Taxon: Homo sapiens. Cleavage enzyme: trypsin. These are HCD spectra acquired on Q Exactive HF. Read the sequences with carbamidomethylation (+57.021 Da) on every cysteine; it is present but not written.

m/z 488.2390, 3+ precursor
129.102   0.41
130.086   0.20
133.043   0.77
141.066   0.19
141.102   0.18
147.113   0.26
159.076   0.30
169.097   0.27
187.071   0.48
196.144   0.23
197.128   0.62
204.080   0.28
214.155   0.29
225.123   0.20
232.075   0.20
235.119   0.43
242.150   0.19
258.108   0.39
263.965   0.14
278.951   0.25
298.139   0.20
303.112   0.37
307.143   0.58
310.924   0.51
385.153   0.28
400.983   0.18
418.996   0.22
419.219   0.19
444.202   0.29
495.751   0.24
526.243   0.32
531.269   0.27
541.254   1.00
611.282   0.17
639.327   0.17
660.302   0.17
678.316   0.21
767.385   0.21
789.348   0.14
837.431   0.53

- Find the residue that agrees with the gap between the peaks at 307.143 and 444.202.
  Measured gap 137.059 versus residue mass 137.059: a match to histidine (H).

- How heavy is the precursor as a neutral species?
  First m/z − 1.00728, then × 3: 1461.695 Da.

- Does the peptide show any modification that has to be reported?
  No modification to report.

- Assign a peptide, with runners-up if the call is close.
  1. QLCAALQHPHCK 99%

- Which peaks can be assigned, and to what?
  129.102 (y_1-H2O), 130.086 (y_1-NH3), 133.043 (immonium C(cam)), 147.113 (y_1), 214.155 (a_2), 225.123 (b_2-NH3), 242.150 (b_2), 303.112 (CAA internal), 307.143 (y_2), 385.153 (b_3-NH3), 444.202 (y_3), 495.751 (y_8^2), 526.243 (b_5-H2O), 531.269 (y_9^2), 541.254 (y_4), 611.282 (y_10^2), 639.327 (b_6-H2O), 678.316 (y_5), 767.385 (b_7-H2O), 789.348 (y_6-NH3)

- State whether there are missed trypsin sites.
  No.

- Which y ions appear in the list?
  y1, y2, y3, y4, y5, y8, y9 and y10.